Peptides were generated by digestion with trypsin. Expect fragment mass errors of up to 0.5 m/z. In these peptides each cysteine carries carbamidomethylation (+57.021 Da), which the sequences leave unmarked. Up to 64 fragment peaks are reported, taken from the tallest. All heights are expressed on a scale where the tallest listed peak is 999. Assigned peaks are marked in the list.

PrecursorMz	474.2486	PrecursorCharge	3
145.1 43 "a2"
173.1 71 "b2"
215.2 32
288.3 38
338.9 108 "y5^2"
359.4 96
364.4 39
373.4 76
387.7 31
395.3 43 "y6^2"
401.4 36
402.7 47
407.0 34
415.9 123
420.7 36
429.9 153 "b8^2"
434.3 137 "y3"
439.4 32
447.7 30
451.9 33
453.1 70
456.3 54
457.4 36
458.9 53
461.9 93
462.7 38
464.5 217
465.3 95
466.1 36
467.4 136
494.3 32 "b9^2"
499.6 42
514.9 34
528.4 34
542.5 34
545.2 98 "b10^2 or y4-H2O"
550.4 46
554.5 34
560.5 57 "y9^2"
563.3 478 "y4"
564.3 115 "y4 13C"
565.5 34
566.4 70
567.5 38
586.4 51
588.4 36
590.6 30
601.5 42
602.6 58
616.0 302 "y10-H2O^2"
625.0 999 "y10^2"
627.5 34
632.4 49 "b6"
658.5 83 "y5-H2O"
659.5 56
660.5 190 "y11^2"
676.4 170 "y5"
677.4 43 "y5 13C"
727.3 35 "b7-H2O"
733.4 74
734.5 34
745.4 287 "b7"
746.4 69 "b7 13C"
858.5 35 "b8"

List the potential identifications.
TAEKSDLLETWK - almost certain

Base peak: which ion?
m/z: 625.0 | Ion: y10^2 | Description: the last 10 residues (EKSDLLETWK), charge 2+

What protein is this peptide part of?
NADP-dependent oxidoreductase domain-containing protein (A0A8W8LUI5), residues 139 to 150 (shared; other genes: 1).

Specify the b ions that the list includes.
b2, b6, b7, b8 and b9.